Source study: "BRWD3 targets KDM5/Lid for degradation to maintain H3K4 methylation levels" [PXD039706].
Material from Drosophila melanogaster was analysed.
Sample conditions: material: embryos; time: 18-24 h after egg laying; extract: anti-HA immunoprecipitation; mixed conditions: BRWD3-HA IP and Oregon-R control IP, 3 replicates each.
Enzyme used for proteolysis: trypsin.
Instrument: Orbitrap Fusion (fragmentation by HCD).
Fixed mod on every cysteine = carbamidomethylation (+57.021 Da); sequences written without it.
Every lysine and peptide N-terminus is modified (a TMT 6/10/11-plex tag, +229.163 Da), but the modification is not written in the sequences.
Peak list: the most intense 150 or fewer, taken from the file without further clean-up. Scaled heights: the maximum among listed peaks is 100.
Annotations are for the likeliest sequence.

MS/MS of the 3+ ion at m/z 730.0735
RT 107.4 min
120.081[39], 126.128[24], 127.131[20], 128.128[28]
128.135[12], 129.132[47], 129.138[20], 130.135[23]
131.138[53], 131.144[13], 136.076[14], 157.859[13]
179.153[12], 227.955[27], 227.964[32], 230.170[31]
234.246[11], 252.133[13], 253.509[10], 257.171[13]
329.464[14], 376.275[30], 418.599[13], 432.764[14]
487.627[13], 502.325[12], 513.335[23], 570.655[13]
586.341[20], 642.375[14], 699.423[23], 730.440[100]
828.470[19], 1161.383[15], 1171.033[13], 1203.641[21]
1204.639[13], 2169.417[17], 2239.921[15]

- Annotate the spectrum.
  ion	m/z
imm F	120.08
tag reporter	126.13
tag reporter	127.13
tag reporter	128.13
tag reporter	128.14
tag reporter	129.13
tag reporter	129.14
tag reporter	130.14
tag reporter	131.14
tag reporter	131.14
intact tag	230.17
y2++	257.17
y1	376.28
y2	513.34
b3	586.34
y3	642.38
b4	699.42
b5	828.47
b8	1203.64
b8 isotope	1204.64

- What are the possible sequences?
  - EQVIEFLDVMLEHK (firm, 99%)

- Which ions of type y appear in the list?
  y1, y2 and y3.

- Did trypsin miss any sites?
  None present.